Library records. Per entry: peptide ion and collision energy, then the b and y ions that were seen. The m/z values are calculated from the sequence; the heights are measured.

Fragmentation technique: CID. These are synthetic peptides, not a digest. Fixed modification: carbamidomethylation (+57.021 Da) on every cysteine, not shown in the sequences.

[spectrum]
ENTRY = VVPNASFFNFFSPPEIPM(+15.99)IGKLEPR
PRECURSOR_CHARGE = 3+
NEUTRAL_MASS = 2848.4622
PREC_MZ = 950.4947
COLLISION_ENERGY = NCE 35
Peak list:
m/z 746.913 (375) y_13++
m/z 790.429 (250) y_14++
m/z 863.963 (250) y_15++
m/z 994.519 (125) y_17++
m/z 1068.053 (250) y_18++
m/z 1185.104 (250) y_20++
m/z 1326.170 (1000) y_23++

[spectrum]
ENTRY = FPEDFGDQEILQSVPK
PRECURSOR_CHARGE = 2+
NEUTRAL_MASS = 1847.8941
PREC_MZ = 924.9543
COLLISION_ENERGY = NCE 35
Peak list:
m/z 343.234 (90) y_3
m/z 374.171 (120) b_3
m/z 430.266 (240) y_4
m/z 489.198 (310) b_4
m/z 521.301 (20) y_9++
m/z 558.325 (260) y_5
m/z 636.266 (170) b_5
m/z 671.409 (540) y_6
m/z 680.859 (30) y_12++
m/z 693.288 (100) b_6
m/z 784.493 (330) y_7
m/z 802.894 (40) y_14++
m/z 808.315 (570) b_7
m/z 851.420 (830) y_15++
m/z 913.535 (260) y_8
m/z 936.373 (60) b_8
m/z 1041.594 (580) y_9
m/z 1065.416 (330) b_9
m/z 1156.621 (280) y_10
m/z 1178.500 (590) b_10
m/z 1213.642 (1000) y_11
m/z 1291.584 (380) b_11
m/z 1360.711 (670) y_12
m/z 1419.643 (230) b_12
m/z 1475.738 (390) y_13
m/z 1506.675 (100) b_13
m/z 1604.780 (210) y_14
m/z 1605.743 (660) b_14
m/z 1701.833 (20) y_15

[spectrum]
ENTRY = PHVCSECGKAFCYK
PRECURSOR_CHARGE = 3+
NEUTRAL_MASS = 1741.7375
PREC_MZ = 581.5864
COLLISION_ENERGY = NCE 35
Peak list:
m/z 235.119 (290) b_2
m/z 310.176 (20) y_2
m/z 334.187 (30) b_3
m/z 437.218 (10) y_7++
m/z 470.207 (30) y_3
m/z 494.218 (20) b_4
m/z 517.233 (210) y_8++
m/z 528.224 (20) b_9++
m/z 563.742 (40) b_10++
m/z 617.275 (60) y_4
m/z 625.271 (60) y_10++
m/z 637.276 (10) b_11++
m/z 688.312 (130) y_5
m/z 705.286 (390) y_11++
m/z 710.293 (60) b_6
m/z 717.292 (30) b_12++
m/z 754.820 (1000) y_12++
m/z 798.823 (50) b_13++
m/z 816.407 (20) y_6
m/z 823.350 (120) y_13++
m/z 870.323 (20) b_7
m/z 873.429 (40) y_7
m/z 927.345 (20) b_8
m/z 1033.459 (20) y_8
m/z 1249.534 (10) y_10

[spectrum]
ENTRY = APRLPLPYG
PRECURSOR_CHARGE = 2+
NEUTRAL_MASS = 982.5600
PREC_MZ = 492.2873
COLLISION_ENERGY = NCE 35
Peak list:
m/z 239.103 (30) y_2
m/z 325.198 (10) b_3
m/z 336.155 (840) y_3
m/z 373.240 (430) b_7++
m/z 438.282 (40) b_4
m/z 454.771 (740) b_8++
m/z 456.769 (40) y_8++
m/z 535.335 (20) b_5
m/z 546.292 (20) y_5
m/z 648.419 (1000) b_6

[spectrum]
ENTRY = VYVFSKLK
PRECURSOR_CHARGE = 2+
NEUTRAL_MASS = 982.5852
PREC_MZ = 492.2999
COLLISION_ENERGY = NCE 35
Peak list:
m/z 260.197 (20) y_2
m/z 263.139 (440) b_2
m/z 361.234 (60) y_6++
m/z 362.207 (120) b_3
m/z 388.292 (20) y_3
m/z 442.766 (170) y_7++
m/z 475.324 (130) y_4
m/z 622.392 (540) y_5
m/z 721.461 (1000) y_6
m/z 724.403 (10) b_6
m/z 837.487 (40) b_7
m/z 884.524 (70) y_7

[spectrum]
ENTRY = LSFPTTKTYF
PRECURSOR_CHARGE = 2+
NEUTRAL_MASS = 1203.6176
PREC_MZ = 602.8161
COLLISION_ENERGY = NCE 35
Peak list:
m/z 201.123 (20) b_2
m/z 329.150 (70) y_2
m/z 330.174 (260) y_5++
m/z 348.192 (40) b_3
m/z 429.224 (150) y_7++
m/z 430.197 (70) y_3
m/z 445.245 (20) b_4
m/z 502.758 (750) y_8++
m/z 520.277 (230) b_9++
m/z 546.274 (10) y_9++
m/z 546.292 (40) b_5
m/z 558.292 (100) y_4
m/z 647.340 (20) b_6
m/z 659.340 (40) y_5
m/z 760.388 (70) y_6
m/z 775.435 (50) b_7
m/z 857.440 (1000) y_7
m/z 876.483 (150) b_8
m/z 1004.509 (130) y_8
m/z 1039.546 (490) b_9
m/z 1091.541 (20) y_9

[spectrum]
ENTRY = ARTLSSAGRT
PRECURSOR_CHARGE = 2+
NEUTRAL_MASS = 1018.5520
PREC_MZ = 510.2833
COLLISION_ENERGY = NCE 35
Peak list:
m/z 228.146 (70) b_2
m/z 246.132 (20) y_5++
m/z 276.167 (20) y_2
m/z 329.193 (60) b_3
m/z 333.188 (40) y_3
m/z 344.193 (20) b_7++
m/z 346.190 (20) y_7++
m/z 372.704 (10) b_8++
m/z 396.714 (30) y_8++
m/z 404.225 (70) y_4
m/z 442.277 (260) b_4
m/z 450.754 (1000) b_9++
m/z 474.765 (80) y_9++
m/z 491.257 (230) y_5
m/z 529.309 (70) b_5
m/z 578.289 (200) y_6
m/z 616.341 (50) b_6
m/z 687.378 (150) b_7
m/z 691.373 (220) y_7
m/z 744.400 (140) b_8
m/z 792.421 (370) y_8
m/z 900.501 (20) b_9

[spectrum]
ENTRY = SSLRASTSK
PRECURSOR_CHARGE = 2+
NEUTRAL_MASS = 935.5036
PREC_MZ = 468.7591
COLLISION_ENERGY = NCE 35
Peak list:
m/z 147.113 (244) y_1
m/z 175.071 (44) b_2
m/z 234.145 (244) y_2
m/z 325.185 (44) y_6++
m/z 335.193 (156) y_3
m/z 381.727 (378) y_7++
m/z 395.706 (44) b_8++
m/z 422.225 (156) y_4
m/z 425.243 (267) y_8++
m/z 444.257 (489) b_4
m/z 493.262 (244) y_5
m/z 515.294 (156) b_5
m/z 602.326 (244) b_6
m/z 649.363 (156) y_6
m/z 703.373 (600) b_7
m/z 762.447 (222) y_7
m/z 790.405 (1000) b_8

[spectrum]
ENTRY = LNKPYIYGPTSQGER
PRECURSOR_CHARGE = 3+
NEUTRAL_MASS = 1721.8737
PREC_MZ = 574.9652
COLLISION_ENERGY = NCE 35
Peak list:
m/z 175.119 (20) y_1
m/z 228.134 (60) b_2
m/z 245.124 (10) y_4++
m/z 288.640 (10) y_5++
m/z 304.162 (20) y_2
m/z 356.229 (60) b_3
m/z 361.183 (210) y_3
m/z 365.218 (30) b_6++
m/z 387.691 (1000) y_7++
m/z 416.201 (680) y_8++
m/z 446.750 (230) b_7++
m/z 453.282 (20) b_4
m/z 475.261 (310) b_8++
m/z 489.242 (370) y_4
m/z 497.733 (630) y_9++
m/z 523.787 (10) b_9++
m/z 554.275 (60) y_10++
m/z 576.274 (40) y_5
m/z 616.345 (50) b_5
m/z 617.827 (50) b_11++
m/z 677.321 (130) y_6
m/z 681.856 (50) b_12++
m/z 684.333 (250) y_12++
m/z 710.367 (20) b_13++
m/z 729.429 (410) b_6
m/z 748.381 (200) y_13++
m/z 774.374 (580) y_7
m/z 805.402 (90) y_14++
m/z 831.396 (390) y_8
m/z 892.493 (450) b_7
m/z 949.514 (410) b_8
m/z 994.459 (70) y_9

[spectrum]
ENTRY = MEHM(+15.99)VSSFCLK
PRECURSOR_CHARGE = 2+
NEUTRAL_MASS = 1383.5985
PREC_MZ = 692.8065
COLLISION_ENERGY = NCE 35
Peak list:
m/z 398.149 (90) b_3
m/z 420.228 (40) y_3
m/z 494.236 (10) y_8++
m/z 545.185 (90) b_4
m/z 563.212 (1000) b_9++
m/z 567.296 (40) y_4
m/z 627.286 (30) y_10++
m/z 644.253 (160) b_5
m/z 654.328 (80) y_5
m/z 731.285 (30) b_6
m/z 741.360 (250) y_6
m/z 818.317 (10) b_7
m/z 840.428 (220) y_7
m/z 965.386 (30) b_8
m/z 987.464 (180) y_8
m/z 1124.523 (40) y_9
m/z 1125.416 (40) b_9
m/z 1238.500 (50) b_10